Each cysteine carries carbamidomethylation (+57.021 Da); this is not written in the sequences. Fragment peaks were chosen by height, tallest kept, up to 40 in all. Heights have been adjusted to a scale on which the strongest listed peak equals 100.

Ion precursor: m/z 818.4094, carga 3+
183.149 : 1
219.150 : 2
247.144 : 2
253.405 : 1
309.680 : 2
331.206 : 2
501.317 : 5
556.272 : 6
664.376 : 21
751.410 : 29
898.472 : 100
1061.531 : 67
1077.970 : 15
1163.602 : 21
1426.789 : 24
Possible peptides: {"VFPIFQEGGTNTTYFSYGLGVR": "90%"}
Monoisotopic mass: 2452.2063 Da
Error: +0.0 ppm
Explained intensity: 77%
Cleavages seen: 7 of 21
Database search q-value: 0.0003
Species: Clavibacter nebraskensis
Precursor neutral mass: 2452.206 Da
Residues the ladder does not order: V1-F2, P3-T13, G18-L19, G20-R22
Peak labels: 219.150 a2; 247.144 b2; 331.206 y3; 501.317 y5; 664.376 y6; 751.410 y7; 898.472 y8; 1061.531 y9

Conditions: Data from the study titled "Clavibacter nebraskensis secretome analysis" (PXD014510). Source organism: Clavibacter nebraskensis NCPPB 2581. Sample conditions: material: bacterial secretome; strain: DOAB232 (weakly aggressive); medium: tomato xylem sap (non-host). Enzyme: trypsin. These spectra were measured on Q Exactive.